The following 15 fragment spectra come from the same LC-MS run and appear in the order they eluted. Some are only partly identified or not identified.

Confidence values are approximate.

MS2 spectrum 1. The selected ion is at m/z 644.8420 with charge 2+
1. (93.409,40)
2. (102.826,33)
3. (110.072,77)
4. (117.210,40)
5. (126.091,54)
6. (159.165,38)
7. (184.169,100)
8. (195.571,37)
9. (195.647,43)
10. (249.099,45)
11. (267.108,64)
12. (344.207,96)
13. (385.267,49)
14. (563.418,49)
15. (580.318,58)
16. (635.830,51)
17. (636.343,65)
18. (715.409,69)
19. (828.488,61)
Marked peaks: 715.41 is y5; 828.49 is y6 +L; 580.32 is y9 2+ +HGH; 267.11 is b2 +EH; 249.10 is b2-H2O; 635.83 is prec-H2O 2+; 110.07 is imm. H; 126.09 is imm. K(ac)-NH3
Best hit: EHGHLEK[+42.0106]LQR (0.90)
Error: +0.8 ppm | Bond coverage: 4 of 9 | Source protein: Acetoacetyl-CoA synthetase (Aacs, Q9D2R0) | Order taken from the database: G3-H4, E6-R10

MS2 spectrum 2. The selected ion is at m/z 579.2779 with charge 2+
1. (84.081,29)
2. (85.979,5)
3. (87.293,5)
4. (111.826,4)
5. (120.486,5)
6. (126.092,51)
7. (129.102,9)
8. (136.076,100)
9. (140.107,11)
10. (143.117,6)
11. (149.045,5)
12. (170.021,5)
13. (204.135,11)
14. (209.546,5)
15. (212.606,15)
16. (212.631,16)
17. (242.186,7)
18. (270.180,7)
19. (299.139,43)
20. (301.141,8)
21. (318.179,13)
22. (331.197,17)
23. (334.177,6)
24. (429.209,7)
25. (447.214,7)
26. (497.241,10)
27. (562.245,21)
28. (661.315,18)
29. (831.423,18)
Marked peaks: 204.14 is y2 +GK; 318.18 is y3 +N; 562.25 is y5 +DE; 661.32 is y6 +V; 831.42 is y7 +K[+42.0106]; 497.24 is b3 +YYK[+42.0106]; 129.10 is y1-H2O; 429.21 is y4-H2O; 299.14 is a2; 242.19 is K[+42.0106]V-CO internal; 270.18 is K[+42.0106]V internal; 334.18 is YK[+42.0106] internal; 84.08 is imm. K-NH3; 126.09 is imm. K(ac)-NH3; 136.08 is imm. Y; 143.12 is imm. K(ac)
Best hit: YYK[+42.0106]VDENGK (0.99)
Error: +1.0 ppm | Bond coverage: 5 of 8 | Source protein: Ubiquitin-ribosomal protein eS31 fusion protein (Rps27a, P62983) | Order taken from the database: D5-E6, G8-K9

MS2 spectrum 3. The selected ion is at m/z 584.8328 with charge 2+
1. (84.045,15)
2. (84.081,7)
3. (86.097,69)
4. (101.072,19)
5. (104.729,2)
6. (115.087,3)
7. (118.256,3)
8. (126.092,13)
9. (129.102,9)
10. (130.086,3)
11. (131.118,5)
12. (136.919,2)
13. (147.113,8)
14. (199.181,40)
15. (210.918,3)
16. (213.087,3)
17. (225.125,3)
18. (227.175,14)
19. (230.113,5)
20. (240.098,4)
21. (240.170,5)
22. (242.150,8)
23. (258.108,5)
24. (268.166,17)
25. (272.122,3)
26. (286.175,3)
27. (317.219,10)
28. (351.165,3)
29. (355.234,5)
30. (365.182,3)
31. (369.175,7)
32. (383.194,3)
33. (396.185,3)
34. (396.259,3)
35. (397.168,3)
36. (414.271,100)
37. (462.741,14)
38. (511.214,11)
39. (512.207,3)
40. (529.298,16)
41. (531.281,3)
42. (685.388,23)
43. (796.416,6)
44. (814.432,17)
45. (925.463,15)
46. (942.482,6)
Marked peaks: 147.11 is y1 +K; 317.22 is y2 +K[+42.0106]; 414.27 is y3 +P; 529.30 is y4 +D; 685.39 is y6 +GV; 814.43 is y7 +E; 942.48 is y8 +Q; 227.18 is b2 +IL; 355.23 is b3 +Q; 129.10 is y1-H2O; 130.09 is y1-NH3; 396.26 is y3-H2O; 796.42 is y7-H2O; 925.46 is y8-NH3; 462.74 is y8-H2O 2+; 199.18 is a2; 213.09 is DP internal; 230.11 is QE-CO internal; 240.10 is QE-H2O internal; 240.17 is PK[+42.0106]-CO internal; 242.15 is LQ internal; 258.11 is QE internal; 268.17 is PK[+42.0106] internal; 272.12 is GVD internal; 369.18 is GVDP internal; 383.19 is DPK[+42.0106] internal; 84.05 is imm. E-H2O; 84.08 is imm. K-NH3; 86.10 is imm. L/I; 101.07 is imm. Q; 126.09 is imm. K(ac)-NH3
Best hit: ILQEGVDPK[+42.0106]K (0.99)
Error: +0.9 ppm | Bond coverage: 7 of 9 | Source protein: Trifunctional enzyme subunit alpha, mitochondrial (Hadha, Q8BMS1) | Order taken from the database: G5-V6

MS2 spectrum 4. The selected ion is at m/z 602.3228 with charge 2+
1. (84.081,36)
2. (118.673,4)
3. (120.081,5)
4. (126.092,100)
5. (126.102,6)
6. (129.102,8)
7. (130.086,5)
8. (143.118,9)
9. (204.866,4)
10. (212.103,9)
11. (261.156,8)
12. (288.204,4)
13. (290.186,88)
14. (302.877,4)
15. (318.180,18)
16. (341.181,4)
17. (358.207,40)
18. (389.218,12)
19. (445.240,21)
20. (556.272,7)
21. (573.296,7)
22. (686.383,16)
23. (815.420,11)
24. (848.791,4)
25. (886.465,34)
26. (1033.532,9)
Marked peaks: 261.16 is y2 +NK; 358.21 is y3 +P; 445.24 is y4 +S; 573.30 is y5 +Q; 686.38 is y6 +L; 815.42 is y7 +E; 886.47 is y8 +A; 1033.53 is y9 +F; 318.18 is b2 +K[+42.0106]F; 389.22 is b3 +A; 129.10 is y1-H2O; 130.09 is y1-NH3; 341.18 is y3-NH3; 556.27 is y5-NH3; 143.12 is a1; 290.19 is a2; 212.10 is PN internal; 84.08 is imm. K-NH3; 120.08 is imm. F; 126.09 is imm. K(ac)-NH3
Best hit: K[+42.0106]FAELQSPNK (0.98)
Error: +1.3 ppm | Bond coverage: 8 of 9 | Source protein: Cytosolic non-specific dipeptidase (Cndp2, Q9D1A2) | Order taken from the database: N9-K10

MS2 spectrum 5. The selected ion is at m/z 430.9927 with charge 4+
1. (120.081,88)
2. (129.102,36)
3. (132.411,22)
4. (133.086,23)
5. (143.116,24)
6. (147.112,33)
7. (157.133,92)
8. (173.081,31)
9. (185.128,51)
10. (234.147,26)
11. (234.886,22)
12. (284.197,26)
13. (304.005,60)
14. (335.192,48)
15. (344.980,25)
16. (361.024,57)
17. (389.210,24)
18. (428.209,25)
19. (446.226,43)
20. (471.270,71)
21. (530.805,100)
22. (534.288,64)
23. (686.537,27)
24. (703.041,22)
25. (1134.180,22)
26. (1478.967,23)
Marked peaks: 147.11 is y1 +K; 234.15 is y2 +S; 335.19 is y3 +T; 534.29 is y5 +AQ; 185.13 is b2 +AL; 284.20 is b3 +V; 471.27 is b10 2+; 129.10 is y1-H2O; 446.23 is y4-NH3; 157.13 is a2; 120.08 is imm. F
Best hit: ALVVHIHGGGFVAQTSK (0.90)
Error: -0.2 ppm | Bond coverage: 7 of 16 | Source protein: Hormone-sensitive lipase (Lipe, P54310) | Order taken from the database: A1-L2, V4-G10, F11-V12, A13-Q14

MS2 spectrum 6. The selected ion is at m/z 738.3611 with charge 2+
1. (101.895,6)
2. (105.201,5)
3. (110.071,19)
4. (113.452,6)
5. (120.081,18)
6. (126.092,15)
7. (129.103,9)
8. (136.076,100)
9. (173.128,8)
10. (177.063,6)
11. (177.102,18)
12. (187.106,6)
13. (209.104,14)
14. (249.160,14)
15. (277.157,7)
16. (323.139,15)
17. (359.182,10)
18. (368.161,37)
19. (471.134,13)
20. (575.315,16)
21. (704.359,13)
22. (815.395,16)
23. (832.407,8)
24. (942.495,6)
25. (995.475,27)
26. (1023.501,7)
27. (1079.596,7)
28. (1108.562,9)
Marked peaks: 575.32 is y5; 704.36 is y6 +E; 832.41 is y7 +Q; 995.48 is y8 +Y; 1108.56 is y9 +I; 368.16 is b3 +GFY; 129.10 is y1-H2O; 815.40 is y7-NH3; 177.10 is a2; 249.16 is YI-CO internal; 277.16 is YI internal; 120.08 is imm. F; 126.09 is imm. K(ac)-NH3; 136.08 is imm. Y
Best hit: GFYIYQEGSK[+42.0106]NK (0.85); or other (0.15)
Error: -1.1 ppm | Bond coverage: 5 of 11 | Source protein: Trifunctional enzyme subunit alpha, mitochondrial (Hadha, Q8BMS1) | Order taken from the database: G1-Y3, G8-K12

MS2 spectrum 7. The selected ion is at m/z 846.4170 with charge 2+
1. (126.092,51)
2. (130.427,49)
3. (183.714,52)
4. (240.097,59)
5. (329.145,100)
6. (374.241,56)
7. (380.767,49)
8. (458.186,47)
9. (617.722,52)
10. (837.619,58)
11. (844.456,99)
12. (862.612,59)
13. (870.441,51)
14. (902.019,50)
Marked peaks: 844.46 is y7; 329.15 is b3 +[+42.0106]-SQA; 458.19 is b4 +E; 240.10 is b2-H2O; 126.09 is imm. K(ac)-NH3
Best hit: [+42.0106]-SQAEFDKAAEEVK[+42.0106]R (0.60); or other (0.40)

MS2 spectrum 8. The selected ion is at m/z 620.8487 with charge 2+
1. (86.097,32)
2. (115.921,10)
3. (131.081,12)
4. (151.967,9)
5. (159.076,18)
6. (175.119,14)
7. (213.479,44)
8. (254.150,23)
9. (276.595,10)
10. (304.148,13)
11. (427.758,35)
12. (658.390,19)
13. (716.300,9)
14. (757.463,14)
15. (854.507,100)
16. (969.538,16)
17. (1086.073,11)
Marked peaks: 175.12 is y1 +R; 658.39 is y5; 757.46 is y6 +V; 854.51 is y7 +P; 427.76 is y7 2+; 969.54 is y8 +D; 159.08 is b2 +GT; 254.15 is b3-H2O; 131.08 is a2; 86.10 is imm. L/I
Best hit: GTLDPVEK[+42.0106]ALR (0.99)
Error: +0.4 ppm | Bond coverage: 6 of 10 | Source protein: Heat shock cognate 71 kDa protein (Hspa8, P63017) | Order taken from the database: G1-T2, E7-L10

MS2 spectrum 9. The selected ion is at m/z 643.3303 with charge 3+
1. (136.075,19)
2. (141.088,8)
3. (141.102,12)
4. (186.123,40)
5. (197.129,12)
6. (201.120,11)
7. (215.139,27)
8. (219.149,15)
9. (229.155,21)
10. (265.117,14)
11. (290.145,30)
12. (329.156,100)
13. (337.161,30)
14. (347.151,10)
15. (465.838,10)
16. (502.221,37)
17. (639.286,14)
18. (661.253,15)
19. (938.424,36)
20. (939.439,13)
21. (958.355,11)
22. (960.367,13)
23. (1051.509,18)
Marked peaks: 290.15 is y2 +DR; 502.22 is y4 +PD; 639.29 is y5 +H; 938.42 is y8 +GEL; 1051.51 is y9 +I; 215.14 is a2; 136.08 is imm. Y
Best hit: ELSK[+42.0106]TYIIGELHPDDR (0.90)
Error: +0.2 ppm | Bond coverage: 5 of 15 | Source protein: Cytochrome b5 (Cyb5a, P56395) | Order taken from the database: E1-I7, G9-L11, P13-D14, D15-R16

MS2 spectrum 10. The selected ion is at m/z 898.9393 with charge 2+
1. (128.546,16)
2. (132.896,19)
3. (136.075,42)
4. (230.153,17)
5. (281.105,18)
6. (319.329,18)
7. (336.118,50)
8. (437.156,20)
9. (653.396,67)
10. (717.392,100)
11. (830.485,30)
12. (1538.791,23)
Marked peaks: 717.39 is y6; 830.49 is y7 +I; 336.12 is b3 +YGD; 653.40 is y6-CH4SO; 136.08 is imm. Y
Best hit: YGDLANWM[+15.9949]IPGK[+42.0106]M[+15.9949]VK (0.55); or other (0.45)

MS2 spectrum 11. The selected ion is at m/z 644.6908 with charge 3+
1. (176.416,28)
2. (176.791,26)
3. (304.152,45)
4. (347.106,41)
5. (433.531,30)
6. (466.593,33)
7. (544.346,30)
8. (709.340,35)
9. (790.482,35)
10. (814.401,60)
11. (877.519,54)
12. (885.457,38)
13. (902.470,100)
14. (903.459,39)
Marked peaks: 544.35 is y5; 790.48 is y7 +FV; 877.52 is y8 +S; 814.40 is b8; 885.46 is b9 +A
Best hit: VRGEVASDAK[+42.0106]SFVLNLGK (0.90)
Error: +1.5 ppm | Bond coverage: 5 of 17 | Source protein: Galectin-1 (Lgals1, P16045) | Order taken from the database: V1-D8, F12-V13, L14-K18

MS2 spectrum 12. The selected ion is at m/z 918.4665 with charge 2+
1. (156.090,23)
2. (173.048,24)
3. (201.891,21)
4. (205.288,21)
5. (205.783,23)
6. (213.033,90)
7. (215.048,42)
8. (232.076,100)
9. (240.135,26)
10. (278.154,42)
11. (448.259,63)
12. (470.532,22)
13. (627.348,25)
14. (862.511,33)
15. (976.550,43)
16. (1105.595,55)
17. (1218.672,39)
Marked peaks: 278.15 is y2 +MK; 448.26 is y3 +K[+42.0106]; 862.51 is y7; 976.55 is y8 +N; 1105.60 is y9 +E; 1218.67 is y10 +L; 232.08 is b2 +AC[+57.0215]
Best hit: AC[+57.0215]VDTALENLSTLK[+42.0106]MK (0.90)
Error: +0.9 ppm | Bond coverage: 7 of 15 | Source protein: Fatty acid synthase (Fasn, P19096) | Order taken from the database: A1-C2, V3-A6, L10-L13, M15-K16

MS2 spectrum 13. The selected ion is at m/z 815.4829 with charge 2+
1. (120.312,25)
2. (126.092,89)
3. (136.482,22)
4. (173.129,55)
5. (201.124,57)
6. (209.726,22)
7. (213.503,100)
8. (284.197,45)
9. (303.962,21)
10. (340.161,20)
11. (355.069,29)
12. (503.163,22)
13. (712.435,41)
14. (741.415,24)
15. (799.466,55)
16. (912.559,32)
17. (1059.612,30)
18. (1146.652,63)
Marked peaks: 712.44 is y6; 799.47 is y7 +S; 912.56 is y8 +L; 1059.61 is y9 +F; 1146.65 is y10 +S; 201.12 is b2 +TV; 173.13 is a2; 284.20 is LK[+42.0106] internal; 340.16 is PNQ internal; 126.09 is imm. K(ac)-NH3
Best hit: TVLK[+42.0106]SFLSPNQILK (0.90)
Error: +0.7 ppm | Bond coverage: 6 of 13 | Source protein: ATP synthase peripheral stalk subunit OSCP, mitochondrial (Atp5po, Q9DB20) | Order taken from the database: T1-V2, L3-K4, P9-K14

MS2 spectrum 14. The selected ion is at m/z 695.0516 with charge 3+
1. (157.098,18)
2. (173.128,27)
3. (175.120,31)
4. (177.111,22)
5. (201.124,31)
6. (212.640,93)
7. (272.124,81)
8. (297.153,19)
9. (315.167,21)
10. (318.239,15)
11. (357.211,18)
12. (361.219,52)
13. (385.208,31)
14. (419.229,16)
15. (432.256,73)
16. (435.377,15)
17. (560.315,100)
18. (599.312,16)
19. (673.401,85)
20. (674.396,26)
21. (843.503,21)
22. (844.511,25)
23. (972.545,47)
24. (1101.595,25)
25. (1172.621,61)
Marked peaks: 175.12 is y1 +R; 361.22 is y3 +SV; 432.26 is y4 +A; 560.32 is y5 +Q; 673.40 is y6 +L; 843.50 is y7 +K[+42.0106]; 972.55 is y8 +E; 1101.60 is y9 +E; 1172.62 is y10 +A; 157.10 is b2 +GV; 272.12 is b3 +D; 385.21 is b4 +L; 357.21 is a4; 173.13 is SL-CO internal; 201.12 is SL internal; 297.15 is LNS-H2O internal; 315.17 is LNS internal
Best hit: GVDLVLNSLAEEK[+42.0106]LQASVR (0.99)
Error: +0.4 ppm | Bond coverage: 12 of 18 | Source protein: Fatty acid synthase (Fasn, P19096) | Order taken from the database: G1-V2, V5-L9, S17-V18

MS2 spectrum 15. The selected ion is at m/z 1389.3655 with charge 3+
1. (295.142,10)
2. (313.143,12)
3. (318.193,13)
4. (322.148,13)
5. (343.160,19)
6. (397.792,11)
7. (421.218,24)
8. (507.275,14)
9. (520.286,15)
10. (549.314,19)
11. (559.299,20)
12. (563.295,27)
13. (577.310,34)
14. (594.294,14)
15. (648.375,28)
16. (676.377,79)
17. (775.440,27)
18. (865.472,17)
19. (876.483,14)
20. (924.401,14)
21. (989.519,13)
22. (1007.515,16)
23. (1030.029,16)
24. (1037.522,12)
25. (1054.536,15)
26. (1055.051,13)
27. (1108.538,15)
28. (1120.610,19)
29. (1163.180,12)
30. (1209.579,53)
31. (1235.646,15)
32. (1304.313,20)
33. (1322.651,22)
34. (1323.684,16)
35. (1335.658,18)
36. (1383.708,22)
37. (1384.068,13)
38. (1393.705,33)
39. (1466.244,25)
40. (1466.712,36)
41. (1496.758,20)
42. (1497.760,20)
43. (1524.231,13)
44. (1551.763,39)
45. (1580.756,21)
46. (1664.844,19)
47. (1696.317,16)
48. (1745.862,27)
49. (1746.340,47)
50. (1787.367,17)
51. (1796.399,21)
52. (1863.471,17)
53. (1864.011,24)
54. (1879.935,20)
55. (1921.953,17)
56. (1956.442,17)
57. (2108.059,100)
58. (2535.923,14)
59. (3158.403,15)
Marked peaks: 507.28 is y4; 594.29 is y5 +S; 924.40 is y8 +NSE; 1108.54 is y10 +AL; 1209.58 is y11 +T; 1322.65 is y12 +I; 1393.71 is y13 +A; 1551.76 is y15 +SA; 1664.84 is y16 +L; 1879.94 is y18 +SQ; 2108.06 is y20 +PM; 1054.54 is y20 2+; 1335.66 is y25 2+; 1466.24 is y27 2+ +NF; 1696.32 is y31 2+; 1745.86 is y32 2+ +V; 1304.31 is y36 3+; 577.31 is b6; 676.38 is b7 +V; 775.44 is b8 +V; 876.48 is b9 +T; 1007.52 is b10 +M; 1120.61 is b11 +L; 1235.65 is b12 +D; 1496.76 is b14 +NF; 1921.95 is b18; 1030.03 is b19 2+ +H; 559.30 is b6-H2O; 989.52 is b10-H2O; 549.31 is a6; 648.38 is a7; 1383.71 is prec-NH3 3+; 322.15 is PSH internal; 343.16 is LDN internal; 421.22 is PSHV internal; 520.29 is PSHVV internal; 1497.76 is b14 isotope
Best hit: AALPSHVVTMLDNFPTNLHPMSQLSAAITALNSESNFAR (0.99)
Error: +0.5 ppm | Bond coverage: 21 of 38 | Source protein: Citrate synthase, mitochondrial (Cs, Q9CZU6) | Order taken from the database: A1-L3, P4-H6, N13-F14, P15-L18, P20-M21, S22-Q23, S25-A26, A30-L31, N32-E34, N36-R39

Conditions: The sample was sourced from Mus musculus. Sample details: strain: 3T3-L1; material: differentiating adipocyte cells; extract: acetyl-lysine peptide immunoaffinity enrichment. Proteins were proteolysed with trypsin. Instrument for these spectra: Q Exactive HF.